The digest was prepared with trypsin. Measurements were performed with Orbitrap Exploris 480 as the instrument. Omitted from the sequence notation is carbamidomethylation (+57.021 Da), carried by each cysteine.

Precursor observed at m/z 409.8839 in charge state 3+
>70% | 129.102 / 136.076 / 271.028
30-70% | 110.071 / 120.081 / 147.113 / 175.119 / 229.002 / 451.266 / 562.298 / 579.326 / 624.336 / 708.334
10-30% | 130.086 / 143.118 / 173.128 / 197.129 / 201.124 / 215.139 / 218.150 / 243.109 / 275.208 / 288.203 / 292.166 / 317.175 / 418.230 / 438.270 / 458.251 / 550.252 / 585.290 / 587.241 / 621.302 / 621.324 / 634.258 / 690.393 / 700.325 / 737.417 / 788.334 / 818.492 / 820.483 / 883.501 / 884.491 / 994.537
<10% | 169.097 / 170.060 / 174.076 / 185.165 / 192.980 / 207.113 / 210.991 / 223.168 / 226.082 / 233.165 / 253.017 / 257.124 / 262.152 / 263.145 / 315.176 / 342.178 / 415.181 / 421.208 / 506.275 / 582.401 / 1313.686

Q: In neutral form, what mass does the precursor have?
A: 1226.630 Da. Working: subtract the proton mass 1.00728 from the m/z, then multiply by 3.

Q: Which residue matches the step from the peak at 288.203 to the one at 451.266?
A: The gap equals 163.063 and corresponds to tyrosine (Y), which has a residue mass of 163.063.

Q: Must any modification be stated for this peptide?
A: Modifications to report: none.

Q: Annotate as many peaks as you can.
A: 175.119 (y1+ +R); 288.203 (y2+ +L); 451.266 (y3+ +Y); 579.326 (y4+ +Q); 292.166 (b2+ +YK); 421.208 (b3+ +E); 550.252 (b4+ +E); 562.298 (y4-NH3+); 136.076 (immonium Y)

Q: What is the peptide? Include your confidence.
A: YKEEVQYLR
Reliability: secure, 99%
Alternative assignments: n/a

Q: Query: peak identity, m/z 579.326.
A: At m/z 579.326 the ion is y4+, which denotes the last 4 residues (QYLR), charge 1+.

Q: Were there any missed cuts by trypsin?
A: Yes, 1: after K2.